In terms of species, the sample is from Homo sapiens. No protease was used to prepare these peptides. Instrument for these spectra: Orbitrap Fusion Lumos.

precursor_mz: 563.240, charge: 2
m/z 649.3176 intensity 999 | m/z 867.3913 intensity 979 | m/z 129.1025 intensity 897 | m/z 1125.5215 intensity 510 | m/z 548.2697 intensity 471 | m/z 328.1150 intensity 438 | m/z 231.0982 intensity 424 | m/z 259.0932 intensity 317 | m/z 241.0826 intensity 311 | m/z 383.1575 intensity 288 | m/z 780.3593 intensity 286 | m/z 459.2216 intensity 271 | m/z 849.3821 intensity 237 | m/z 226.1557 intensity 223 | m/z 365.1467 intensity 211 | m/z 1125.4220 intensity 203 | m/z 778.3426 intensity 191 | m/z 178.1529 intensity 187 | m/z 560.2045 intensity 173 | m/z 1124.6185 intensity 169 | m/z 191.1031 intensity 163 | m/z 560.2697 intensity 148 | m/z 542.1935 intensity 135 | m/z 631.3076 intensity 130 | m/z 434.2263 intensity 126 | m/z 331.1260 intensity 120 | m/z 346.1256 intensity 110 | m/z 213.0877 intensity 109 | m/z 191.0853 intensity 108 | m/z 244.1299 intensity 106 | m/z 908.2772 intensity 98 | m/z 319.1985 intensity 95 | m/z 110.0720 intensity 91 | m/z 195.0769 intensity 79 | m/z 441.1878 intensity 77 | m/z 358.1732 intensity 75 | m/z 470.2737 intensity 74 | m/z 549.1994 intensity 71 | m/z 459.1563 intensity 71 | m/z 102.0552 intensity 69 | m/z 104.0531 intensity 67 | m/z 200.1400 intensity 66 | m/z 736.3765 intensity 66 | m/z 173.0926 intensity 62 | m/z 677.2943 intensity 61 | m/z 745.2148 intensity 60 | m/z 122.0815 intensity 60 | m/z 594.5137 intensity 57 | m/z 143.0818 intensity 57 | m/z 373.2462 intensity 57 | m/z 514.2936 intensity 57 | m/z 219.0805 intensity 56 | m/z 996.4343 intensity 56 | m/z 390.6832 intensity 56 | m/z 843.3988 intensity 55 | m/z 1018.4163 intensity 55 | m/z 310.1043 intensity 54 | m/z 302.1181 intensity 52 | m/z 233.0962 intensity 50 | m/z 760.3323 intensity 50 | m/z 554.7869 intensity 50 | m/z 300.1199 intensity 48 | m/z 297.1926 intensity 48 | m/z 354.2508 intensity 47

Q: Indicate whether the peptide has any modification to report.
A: No, there is none to report.

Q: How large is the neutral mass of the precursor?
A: (m/z − 1.00728) × 2 = 1124.465 Da.

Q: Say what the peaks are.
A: 191.10: y2, 319.20: y3, 434.23: y4, 548.27: y5, 649.32: y6, 780.36: y7, 390.68: y7 2+, 867.39: y8, 996.43: y9, 259.09: b2, 346.13: b3, 173.09: y2-H2O, 631.31: y6-H2O, 849.38: y8-H2O, 241.08: b2-H2O, 328.12: b3-H2O, 459.16: b4-H2O, 560.20: b5-H2O, 1018.42: b9-H2O, 102.06: a1, 231.10: a2, 191.09: internal SM-CO, 219.08: internal SM, 233.10: internal MT, 244.13: internal DK, 331.13: internal TND, 358.17: internal NDK, 459.22: internal TNDK, 104.05: M immonium

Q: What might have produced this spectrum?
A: EESMTNDKTA (99%)

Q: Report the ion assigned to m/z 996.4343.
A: m/z 996.4343 is assigned as y9, that is, the last 9 residues (ESMTNDKTA), charge 1+.